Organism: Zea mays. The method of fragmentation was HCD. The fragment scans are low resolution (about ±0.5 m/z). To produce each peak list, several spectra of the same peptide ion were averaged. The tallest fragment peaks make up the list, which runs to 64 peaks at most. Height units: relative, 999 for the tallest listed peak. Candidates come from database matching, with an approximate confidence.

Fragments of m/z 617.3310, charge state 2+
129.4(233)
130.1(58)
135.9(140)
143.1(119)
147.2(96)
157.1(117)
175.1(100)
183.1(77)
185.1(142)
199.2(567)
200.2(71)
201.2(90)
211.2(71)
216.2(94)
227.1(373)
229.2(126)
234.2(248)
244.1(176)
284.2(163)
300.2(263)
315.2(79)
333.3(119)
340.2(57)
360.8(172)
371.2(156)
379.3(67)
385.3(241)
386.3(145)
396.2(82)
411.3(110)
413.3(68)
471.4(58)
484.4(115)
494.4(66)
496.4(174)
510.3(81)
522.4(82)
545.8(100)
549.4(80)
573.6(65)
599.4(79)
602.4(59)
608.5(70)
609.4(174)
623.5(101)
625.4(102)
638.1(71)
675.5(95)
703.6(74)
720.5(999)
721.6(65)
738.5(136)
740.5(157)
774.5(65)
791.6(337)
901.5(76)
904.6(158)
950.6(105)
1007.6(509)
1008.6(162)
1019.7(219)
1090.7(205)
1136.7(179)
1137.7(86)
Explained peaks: 147.2 (y1), 234.2 (y2), 333.3 (y3), 496.4 (y4), 609.4 (y5), 740.5 (y6), 950.6 (y8), 1007.6 (y9), 1136.7 (y10), 227.1 (b2), 284.2 (b3), 494.4 (b5), 625.4 (b6), 738.5 (b7), 901.5 (b8), 130.1 (y1-17), 216.2 (y2-18), 315.2 (y3-18), 720.5 (b7-18), 199.2 (a2), 608.5 (prec-18^2), 721.6 (b7-18 13C), 1008.6 (y9 13C), 1137.7 (y10 13C)
Top candidate: PEGPLMLYVSK
Probability: 0.99
Alternative assignments: -
Modifications: none
Chemical formula: C57H92N12O16S
Theoretical neutral mass: 1232.6475 Da
Share of listed intensity explained: 50%
Cleavages seen: 9 of 10
Order not shown by the fragments: P4-L5